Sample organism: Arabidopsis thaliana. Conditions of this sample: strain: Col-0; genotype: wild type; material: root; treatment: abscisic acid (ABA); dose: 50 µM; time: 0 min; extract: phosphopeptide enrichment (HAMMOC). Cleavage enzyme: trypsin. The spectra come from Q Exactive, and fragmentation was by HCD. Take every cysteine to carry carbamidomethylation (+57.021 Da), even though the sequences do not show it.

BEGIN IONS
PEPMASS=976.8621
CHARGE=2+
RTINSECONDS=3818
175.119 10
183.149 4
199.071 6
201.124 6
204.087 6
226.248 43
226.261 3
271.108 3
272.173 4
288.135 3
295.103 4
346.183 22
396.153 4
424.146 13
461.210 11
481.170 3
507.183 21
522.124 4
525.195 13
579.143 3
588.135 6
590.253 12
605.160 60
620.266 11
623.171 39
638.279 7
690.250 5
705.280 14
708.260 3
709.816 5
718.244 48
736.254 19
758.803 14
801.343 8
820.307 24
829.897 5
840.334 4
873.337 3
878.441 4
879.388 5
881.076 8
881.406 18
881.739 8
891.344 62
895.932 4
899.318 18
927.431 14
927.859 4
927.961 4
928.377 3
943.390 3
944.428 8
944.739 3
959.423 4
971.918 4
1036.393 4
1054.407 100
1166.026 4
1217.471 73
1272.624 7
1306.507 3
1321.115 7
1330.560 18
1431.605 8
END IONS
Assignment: (-17.03)-QNS(+79.97)ETLYYADDEDGNR
Reliability: confident, 99%
Chemical formula: C77H110N21O37P
Theoretical neutral mass: 1951.7109 Da
Share of listed intensity explained: 69%
Observed mass: 1951.710 Da
Labelled peaks: 175.119: y1+, 295.103: b3-H3PO4+, 346.183: y3+, 424.146: b4-H3PO4+, 461.210: y4+, 522.124: b4+, 525.195: b5-H3PO4+, 590.253: y5+, 605.160: b5-H2O+, 623.171: b5+, 638.279: b6-H3PO4+, 705.280: y6+, 708.260: a6+, 718.244: b6-H2O+, 736.254: b6+, 801.343: b7-H3PO4+, 820.307: y7+, 873.337: y8-H2O+, 891.344: y8+, 899.318: b7+, 1036.393: y9-H2O+, 1054.407: y9+, 1217.471: y10+, 1330.560: y11+, 1431.605: y12+